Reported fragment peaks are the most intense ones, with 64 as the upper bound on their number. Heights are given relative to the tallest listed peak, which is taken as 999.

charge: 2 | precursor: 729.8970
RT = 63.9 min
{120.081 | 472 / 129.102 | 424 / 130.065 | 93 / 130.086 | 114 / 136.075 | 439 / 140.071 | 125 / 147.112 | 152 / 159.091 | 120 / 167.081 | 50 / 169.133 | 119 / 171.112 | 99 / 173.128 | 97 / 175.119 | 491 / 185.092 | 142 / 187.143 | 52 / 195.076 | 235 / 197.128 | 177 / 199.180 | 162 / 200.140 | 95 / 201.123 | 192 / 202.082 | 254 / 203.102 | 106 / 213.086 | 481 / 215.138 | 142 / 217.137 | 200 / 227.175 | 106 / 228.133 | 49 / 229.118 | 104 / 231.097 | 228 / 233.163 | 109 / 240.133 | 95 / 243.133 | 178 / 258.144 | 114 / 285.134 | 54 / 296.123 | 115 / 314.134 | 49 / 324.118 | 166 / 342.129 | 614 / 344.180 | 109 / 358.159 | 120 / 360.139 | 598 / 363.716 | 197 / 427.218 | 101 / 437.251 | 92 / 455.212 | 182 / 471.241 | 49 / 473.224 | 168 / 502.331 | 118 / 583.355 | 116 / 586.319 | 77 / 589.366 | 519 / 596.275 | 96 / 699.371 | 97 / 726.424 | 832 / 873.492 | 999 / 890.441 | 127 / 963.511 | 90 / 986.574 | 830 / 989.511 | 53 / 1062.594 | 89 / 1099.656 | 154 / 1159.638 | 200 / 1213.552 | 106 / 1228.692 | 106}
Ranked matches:
#1 ETEILFHSTLLR - near certain
Modified residues: none; Molecular formula: C66H107N17O20; Error: -5.7 ppm; Explained intensity: 62%; Bond coverage: 8 of 11; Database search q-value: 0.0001; Protein's organism: Mus musculus; Measured neutral mass: 1457.779 Da
Identified fragments: 873.49 (y7) | 726.42 (y6) | 986.57 (y8) | 342.13 (b3-H2O) | 360.14 (b3) | 589.37 (y5) | 175.12 (y1) | 213.09 (b2-H2O) | 120.08 (Imm-F) | 231.10 (b2) | 363.72 (y6++) | 455.21 (b4-H2O) | 243.13 (internal-EI) | 197.13 (internal-TL-H2O) | 473.22 (b4) | 199.18 (internal-IL-CO) | 1099.66 (y9) | 215.14 (internal-TL) | 502.33 (y4) | 344.18 (internal-TEI) | 1228.69 (y10) | 227.18 (internal-IL) | 203.10 (a2) | 437.25 (y7++) | 285.13 (internal-FH) | 187.14 (internal-TL-CO)

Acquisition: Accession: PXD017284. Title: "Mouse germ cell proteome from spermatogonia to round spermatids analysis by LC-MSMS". Organism of origin: Mus musculus. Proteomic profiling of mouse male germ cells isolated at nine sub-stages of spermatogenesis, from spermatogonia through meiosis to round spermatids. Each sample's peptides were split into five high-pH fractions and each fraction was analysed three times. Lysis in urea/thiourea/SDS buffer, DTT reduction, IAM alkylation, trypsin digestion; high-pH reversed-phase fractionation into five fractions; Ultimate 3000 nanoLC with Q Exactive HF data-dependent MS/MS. The sample: material: male germ cells; fraction: fraction 3. Peptides were produced with trypsin as the protease. How were the spectra acquired? On Q Exactive HF, using HCD.